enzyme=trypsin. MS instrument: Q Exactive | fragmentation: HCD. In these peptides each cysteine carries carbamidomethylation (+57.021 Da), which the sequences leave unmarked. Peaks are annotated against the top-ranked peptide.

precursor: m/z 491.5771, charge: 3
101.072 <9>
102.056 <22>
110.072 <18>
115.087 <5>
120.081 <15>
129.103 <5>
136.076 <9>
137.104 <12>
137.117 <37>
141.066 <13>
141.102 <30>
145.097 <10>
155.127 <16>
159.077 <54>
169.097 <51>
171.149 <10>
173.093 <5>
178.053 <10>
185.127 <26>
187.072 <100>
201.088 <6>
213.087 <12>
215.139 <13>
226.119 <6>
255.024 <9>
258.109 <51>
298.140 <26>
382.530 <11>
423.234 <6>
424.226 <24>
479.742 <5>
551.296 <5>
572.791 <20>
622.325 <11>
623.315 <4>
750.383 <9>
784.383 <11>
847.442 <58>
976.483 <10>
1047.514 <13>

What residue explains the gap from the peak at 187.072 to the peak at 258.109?
The residue matching the gap of 71.037 is alanine (A), residue mass 71.037.

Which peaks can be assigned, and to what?
101.072 immonium Q, 102.056 immonium E, 110.072 immonium H, 141.102 internal AP-28, 159.077 a2, 169.097 internal AP, 173.093 internal AE-28, 185.127 y1, 187.072 b2, 201.088 internal AE, 226.119 internal PQ, 258.109 b3, 298.140 internal PAE, 423.234 y3, 424.226 y7^2, 479.742 y8-18^2, 551.296 y4, 572.791 y10^2, 622.325 y5, 750.383 y6, 847.442 y7, 976.483 y8, 1047.514 y9

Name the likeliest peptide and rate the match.
DAAAPAEPQAQHTR[Label:13C(6)15N(4)] - secure, 99%

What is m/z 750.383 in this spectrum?
The ion observed at m/z 750.383 is y6. It represents the last 6 residues (QAQHTR), charge 1+.